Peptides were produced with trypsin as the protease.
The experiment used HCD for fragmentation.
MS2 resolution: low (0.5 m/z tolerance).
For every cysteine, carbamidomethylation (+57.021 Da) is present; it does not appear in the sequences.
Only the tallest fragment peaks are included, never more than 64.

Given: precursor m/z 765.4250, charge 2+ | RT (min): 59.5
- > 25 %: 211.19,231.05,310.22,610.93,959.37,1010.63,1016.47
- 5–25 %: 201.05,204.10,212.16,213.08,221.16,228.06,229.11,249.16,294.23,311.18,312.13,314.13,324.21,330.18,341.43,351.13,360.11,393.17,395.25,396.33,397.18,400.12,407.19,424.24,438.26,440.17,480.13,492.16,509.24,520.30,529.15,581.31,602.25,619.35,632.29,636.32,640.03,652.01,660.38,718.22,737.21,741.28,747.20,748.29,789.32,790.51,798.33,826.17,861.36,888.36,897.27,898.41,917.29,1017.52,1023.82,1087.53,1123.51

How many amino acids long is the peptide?
A total of 14 residues.

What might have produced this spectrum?
IPVPLLANMTEFGK (99%)

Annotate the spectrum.
204.10 is y2, 351.13 is y3, 480.13 is y4, 581.31 is y5, 826.17 is y7, 897.27 is y8, 1010.63 is y9, 1123.51 is y10, 610.93 is y11²⁺, 660.38 is y12²⁺, 211.19 is b2, 310.22 is b3, 407.19 is b4, 520.30 is b5, 492.16 is a5, 898.41 is y8 13C

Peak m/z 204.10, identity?
The peak at m/z 204.10 comes from y2, that is, the last 2 residues (GK), charge 1+.

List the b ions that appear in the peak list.
b2, b3, b4 and b5.